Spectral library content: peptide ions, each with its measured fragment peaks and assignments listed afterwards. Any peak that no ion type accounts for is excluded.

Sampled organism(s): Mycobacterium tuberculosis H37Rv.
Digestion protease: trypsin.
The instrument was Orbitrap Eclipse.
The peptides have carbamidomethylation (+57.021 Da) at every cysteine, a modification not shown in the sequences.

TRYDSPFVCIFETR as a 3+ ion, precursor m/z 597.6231
120.081/202 <imm F>; 133.043/112 <imm C(cam)>; 136.076/198 <imm Y>; 175.119/134 <y1>; 246.127/184 <internal CI-CO>; 274.121/57 <internal CI>; 276.167/284 <y2>; 351.665/130 <b6-H2O^2>; 360.670/200 <b6^2>; 405.211/128 <y3>;
483.739/44 <b8^2>; 536.247/152 <b4>; 552.279/831 <y4>; 605.271/134 <b5-H2O>; 623.281/452 <b5>; 647.356/122 <y5-H2O>; 665.363/623 <y5>; 808.370/60 <y6-NH3>; 825.395/999 <y6>; 867.401/915 <b7>;
924.464/341 <y7>; 938.475/189 <a8>; 966.470/312 <b8>; 1071.537/45 <y8>; 1126.501/136 <b9>
Probability: 0.99

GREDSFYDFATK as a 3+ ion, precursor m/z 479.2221
120.080/999 <imm F>; 129.102/155 <y1-H2O>; 130.086/80 <y1-NH3>; 136.075/926 <imm Y>; 147.112/179 <y1>; 173.092/49 <internal AT>; 197.103/89 <b2-NH3>; 207.113/57 <internal SF-CO>; 214.129/50 <b2>; 219.112/48 <internal FA>;
230.149/95 <y2-H2O>; 235.108/185 <internal SF>; 248.161/432 <y2>; 251.103/42 <internal YD-CO>; 263.102/122 <internal DF>; 279.098/152 <internal YD>; 301.186/42 <y3-H2O>; 319.198/298 <y3>; 334.140/118 <internal DFA>; 426.167/135 <internal FYD>;
448.257/66 <y4-H2O>; 458.201/620 <b4>; 466.267/434 <y4>; 497.203/45 <internal YDFA>; 517.239/153 <a5>; 527.222/267 <b5-H2O>; 545.233/773 <b5>; 563.286/56 <y5-H2O>; 581.294/646 <y5>; 664.306/539 <a6>;
674.295/112 <b6-H2O>; 692.302/631 <b6>; 726.347/61 <y6-H2O>; 744.359/571 <y6>; 970.394/60 <b8>
Probability: 0.99